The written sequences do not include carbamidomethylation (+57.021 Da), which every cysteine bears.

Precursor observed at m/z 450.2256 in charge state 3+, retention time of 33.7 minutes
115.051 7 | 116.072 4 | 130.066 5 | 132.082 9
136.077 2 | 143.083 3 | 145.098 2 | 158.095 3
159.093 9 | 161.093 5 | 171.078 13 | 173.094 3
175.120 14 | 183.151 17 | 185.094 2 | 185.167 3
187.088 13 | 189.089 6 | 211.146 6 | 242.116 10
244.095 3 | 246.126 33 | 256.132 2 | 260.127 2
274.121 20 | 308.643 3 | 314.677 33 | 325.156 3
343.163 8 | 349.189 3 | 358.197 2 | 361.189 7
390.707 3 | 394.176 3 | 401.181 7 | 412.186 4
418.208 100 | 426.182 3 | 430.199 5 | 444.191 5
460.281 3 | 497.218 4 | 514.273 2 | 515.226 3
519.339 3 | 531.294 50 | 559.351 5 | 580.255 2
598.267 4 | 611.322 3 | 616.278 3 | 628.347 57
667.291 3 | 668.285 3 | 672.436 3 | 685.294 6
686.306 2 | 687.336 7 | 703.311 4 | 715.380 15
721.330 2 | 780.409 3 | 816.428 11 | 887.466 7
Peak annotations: 175.120 = y1 +R | 361.189 = y3 +GE | 418.208 = y4 +G | 531.294 = y5 +L | 628.347 = y6 +P | 314.677 = y6++ | 715.380 = y7 +S | 358.197 = y7++ | 816.428 = y8 +T | 887.466 = y9 +A | 274.121 = b2 +SW | 158.095 = y1-NH3 | 401.181 = y4-NH3 | 611.322 = y6-NH3 | 349.189 = y7-H2O++ | 444.191 = b4-H2O | 515.226 = b5-H2O | 616.278 = b6-H2O | 703.311 = b7-H2O | 246.126 = a2 | 115.051 = int GG | 145.098 = int TA-CO | 161.093 = int ST-CO | 171.078 = int ST-H2O | 173.094 = int TA | 183.151 = int PL-CO | 185.094 = int SP | 189.089 = int ST | 211.146 = int PL | 242.116 = int STA-H2O | 244.095 = int GGE | 260.127 = int STA | 159.093 = imm. W
Best hit: SWSTATSPLGGER (prob. 0.99)
Theoretical neutral mass: 1347.6419 Da
Precursor mass error: +9.7 ppm
Matched intensity: 79%
Bond coverage: 9 of 12
From protein: LIM and calponin homology domains-containing protein 1 (LIMCH1, Q9UPQ0)
Residues: 297-309
Order not fixed by the main ion series: S1-W2, S3-T4, G11-E12

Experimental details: Derived from Homo sapiens. Enzyme used for proteolysis: trypsin. Note that fragmentation was by HCD.